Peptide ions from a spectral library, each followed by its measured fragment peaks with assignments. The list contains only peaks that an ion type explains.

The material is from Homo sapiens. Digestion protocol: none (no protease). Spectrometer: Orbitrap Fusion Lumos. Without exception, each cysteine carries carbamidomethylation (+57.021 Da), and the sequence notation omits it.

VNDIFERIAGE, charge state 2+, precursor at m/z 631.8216
120.0804 0.03 = Imm-F
148.0597 0.06 = y1
186.1227 0.04 = a2
197.0912 0.04 = b2-17
205.0811 0.07 = y2
214.1179 0.09 = b2
230.0757 0.03 = internal ND
276.1175 0.03 = y3
312.1180 0.05 = b3-17
329.1447 0.32 = b3
343.1595 0.03 = internal NDI
414.2314 0.05 = a4
442.2306 0.03 = b4
545.3022 0.07 = y5
674.3460 0.17 = y6
821.4138 1.00 = y7
874.4382 0.06 = b7
934.4977 0.31 = y8
959.5245 0.05 = a8
987.5205 0.07 = b8
1049.5248 0.64 = y9
1058.5663 0.11 = b9
1115.5723 0.05 = b10
1163.5648 0.28 = y10
Assignment confidence: 99%

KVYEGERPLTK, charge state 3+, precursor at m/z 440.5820
101.1069 0.03 = a1
129.1021 0.68 = y1-18
130.0861 0.12 = y1-17
136.0756 0.19 = Imm-Y
147.1125 0.10 = y1
211.1432 0.04 = b2-17
228.1699 0.02 = b2
230.1492 0.02 = y2-18
235.1436 0.13 = internal VY-28
248.1606 0.06 = y2
263.1377 0.03 = internal VY
265.1173 0.08 = internal YE-28
293.1123 0.05 = internal YE
423.2095 0.02 = b7-17^2+
458.2949 0.02 = y4
465.2535 0.05 = y8^2+
587.8145 0.03 = y10-17^2+
614.3997 0.02 = y5
782.4464 0.03 = y7-18
800.4622 0.37 = y7
845.4135 0.11 = b7-17
911.4911 0.10 = y8-18
929.5063 0.38 = y8
1044.5741 0.07 = a9
1055.5481 0.12 = b9-17
1072.5739 0.09 = b9
1074.5555 0.07 = y9-18
1092.5649 1.00 = y9
1145.6230 0.06 = a10
1156.5961 0.07 = b10-17
1173.6182 0.11 = b10
1191.6372 0.63 = y10
1319.7277 0.46 = precursor
Assignment confidence: 99%

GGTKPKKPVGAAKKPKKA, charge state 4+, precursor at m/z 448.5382
115.0502 0.01 = b2
169.1334 0.09 = internal PV-28
197.1282 0.03 = internal PV
200.1389 0.03 = y2-18
201.1230 0.01 = y2-17
212.1392 0.04 = internal TK-18
218.1497 0.09 = y2
226.1547 0.19 = internal KP
230.1495 0.03 = internal TK
254.1495 0.01 = internal PVG
257.1965 0.03 = internal KK
325.1866 0.02 = internal PVGA
326.1817 0.05 = b4-18
346.2446 0.01 = y3
354.2491 0.14 = internal KPK
396.2232 0.02 = internal PVGAA
443.2967 0.19 = y4
482.3462 0.02 = internal KPKK
524.3175 0.02 = internal PVGAAK
569.3401 0.05 = b6
571.3915 0.08 = y5
679.4238 0.11 = b7-18
697.4346 0.29 = b7
699.4852 0.02 = y6
770.5236 0.04 = y7
794.4857 0.03 = b8
893.5543 0.05 = b9
898.5815 0.27 = y9
997.6459 0.17 = y10
1021.6113 0.02 = b11
1092.6528 0.03 = b12
1094.7030 0.96 = y11
1220.7460 0.08 = b13
1222.8042 0.10 = y12
1348.8374 0.02 = b14
1447.9474 0.26 = y14
1573.9829 0.05 = b16
1576.0433 0.07 = y15
1677.0842 0.06 = y16
1702.0769 0.17 = b17
1734.1062 0.09 = y17
1791.1219 1.00 = precursor
Assignment confidence: 99%

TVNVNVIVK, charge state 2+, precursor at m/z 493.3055
129.1021 0.43 = y1-18
147.1124 0.05 = y1
173.1283 0.71 = a2
201.1230 0.17 = b2
315.1655 0.04 = b3
327.2010 0.03 = internal NVI
328.1600 0.04 = internal NVN
359.2647 0.03 = y3
426.2704 0.04 = internal VNVI
427.2291 0.16 = internal VNVN
458.3332 0.03 = y4
572.3719 0.12 = y5
671.4478 0.12 = y6
768.4594 0.06 = y7-17
785.4866 1.00 = y7
Assignment confidence: 99%